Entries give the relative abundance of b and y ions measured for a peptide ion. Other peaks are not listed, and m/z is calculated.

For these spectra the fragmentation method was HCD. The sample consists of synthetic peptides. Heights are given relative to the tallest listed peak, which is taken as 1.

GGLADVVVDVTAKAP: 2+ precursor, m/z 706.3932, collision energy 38
116.071=0.708 y1+
187.108=0.412 y2+
228.134=1.000 b3+
299.171=0.239 b4+
315.203=0.185 y3+
414.198=0.255 b5+
513.267=0.292 b6+
612.335=0.119 b7+
701.383=0.110 y7+
899.520=0.082 y9+
1296.716=0.086 b14+

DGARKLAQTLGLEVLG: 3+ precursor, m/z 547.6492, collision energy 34
189.123=0.482 y2+
471.262=0.041 b9++
527.804=0.094 b10++
528.289=0.054 b5+
556.315=0.201 b11++
587.340=0.023 y6+
612.857=0.254 b12++
641.373=0.058 b6+
677.378=1.000 b13++
712.410=0.042 b7+
726.912=0.212 b14++
840.469=0.042 b8+
941.516=0.054 b9+
1054.600=0.052 b10+

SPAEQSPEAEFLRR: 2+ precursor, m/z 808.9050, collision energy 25
175.119=0.760 y1+
385.172=0.185 b4+
509.277=0.108 y8++
513.230=0.219 b5+
552.793=0.170 y9++
591.373=0.367 y4+
600.262=0.140 b6+
616.823=1.000 y10++
681.344=0.294 y11++
716.863=0.708 y12++
765.389=0.277 y13++
791.452=0.264 y6+
826.358=0.283 b8+
1017.548=0.133 y8+
1026.438=0.208 b10+
1104.580=0.139 y9+
1442.691=0.373 b13+

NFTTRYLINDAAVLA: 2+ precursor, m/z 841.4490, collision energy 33
203.139=0.535 y2+
262.119=0.393 b2+
302.207=0.047 y3+
363.166=0.067 b3+
448.735=0.064 b7++
505.277=0.181 b8++
562.298=0.061 b9++
619.812=1.000 b10++
620.315=0.995 b5+
655.330=0.493 b11++
690.849=0.113 b12++
783.378=0.130 b6+
896.462=0.492 b7+
1009.547=0.609 b8+
1123.589=0.100 b9+
1238.616=0.337 b10+
1309.654=0.183 b11+
1380.691=0.693 b12+
1479.759=0.255 b13+

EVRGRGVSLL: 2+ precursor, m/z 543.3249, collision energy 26
132.102=0.032 y1+
245.186=0.038 y2+
299.675=0.018 b5++
332.218=0.009 y3+
385.219=0.017 b3+
421.236=0.014 b8++
429.269=0.018 y8++
477.778=0.102 b9++
478.804=1.000 y9++
598.342=0.014 b5+
701.430=0.040 y7+

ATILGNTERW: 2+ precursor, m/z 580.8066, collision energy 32
173.092=0.093 b2+
205.097=0.051 y1+
286.176=0.065 b3+
361.198=0.046 y2+
399.260=0.015 b4+
438.222=0.014 y7++
490.241=0.028 y3+
591.289=0.054 y4+
705.331=0.119 y5+
762.353=1.000 y6+
875.437=0.706 y7+
956.516=0.039 b9+
988.521=0.158 y8+

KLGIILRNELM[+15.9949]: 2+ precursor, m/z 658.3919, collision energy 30
166.053=0.358 y1+
242.186=0.240 b2+
279.137=0.136 y2+
299.208=0.064 b3+
412.292=0.163 b4+
454.806=0.016 b8++
519.327=0.199 b9++
525.376=0.106 b5+
575.869=0.334 b10++
594.344=0.022 y10++
638.460=0.054 b6+
678.324=0.139 y5+
791.408=0.305 y6+
794.561=0.047 b7+
904.492=0.577 y7+
908.604=0.022 b8+
1017.576=0.103 y8+
1037.647=0.155 b9+
1074.598=1.000 y9+
1150.731=0.136 b10+
1187.682=0.424 y10+

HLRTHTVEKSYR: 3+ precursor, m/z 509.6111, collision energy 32
175.119=0.428 y1+
373.706=0.542 b6++
425.214=0.390 y3+
487.762=0.355 b8++
510.267=1.000 y8++
553.309=0.329 y4+
638.841=0.556 y10++
645.358=0.301 b5+
682.352=0.647 y5+
695.383=0.354 y11++

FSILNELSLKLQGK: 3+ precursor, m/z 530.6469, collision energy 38
147.113=0.382 y1+
204.134=0.603 y2+
235.108=0.577 b2+
332.193=0.407 y3+
348.192=0.316 b3+
445.277=0.400 y4+
565.332=0.561 y10++
573.372=0.496 y5+
621.874=0.429 y11++
686.456=0.311 y6+
704.361=0.171 b6+
721.932=0.145 y13++
773.488=1.000 y7+
886.572=0.578 y8+
1015.615=0.333 y9+
1129.658=0.397 y10+

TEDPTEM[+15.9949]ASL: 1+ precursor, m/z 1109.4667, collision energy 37
219.134=0.268 y2+
231.098=0.993 b2+
346.124=1.000 b3+
443.177=0.475 b4+
544.225=0.194 b5+
673.268=0.414 b6+

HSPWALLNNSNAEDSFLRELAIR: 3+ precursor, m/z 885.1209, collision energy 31
175.119=0.100 y1+
225.098=1.000 b2+
288.203=0.013 y2+
322.151=0.006 b3+
359.240=0.012 y3+
472.324=0.034 y4+
508.230=0.015 b4+
552.830=0.168 y9++
579.267=0.038 b5+
601.367=0.015 y5+
610.343=0.037 y10++
653.320=0.006 b12++
692.352=0.034 b6+
710.383=0.013 y12++
767.405=0.013 y13++
805.436=0.025 b7+
810.921=0.028 y14++
867.942=0.066 y15++
919.478=0.009 b8+
924.964=0.181 y16++
981.506=0.194 y17++
1038.048=0.155 y18++
1073.566=0.178 y19++
1104.652=0.058 y9+
1166.606=0.053 y20++
1215.132=0.771 y21++
1219.679=0.009 y10+
1258.648=0.112 y22++

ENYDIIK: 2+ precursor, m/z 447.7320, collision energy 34
147.113=1.000 y1+
244.093=0.055 b2+
260.197=0.729 y2+
326.189=0.015 y5++
373.281=0.293 y3+
407.156=0.003 b3+
488.308=0.417 y4+
522.183=0.014 b4+
651.371=0.298 y5+
765.414=0.058 y6+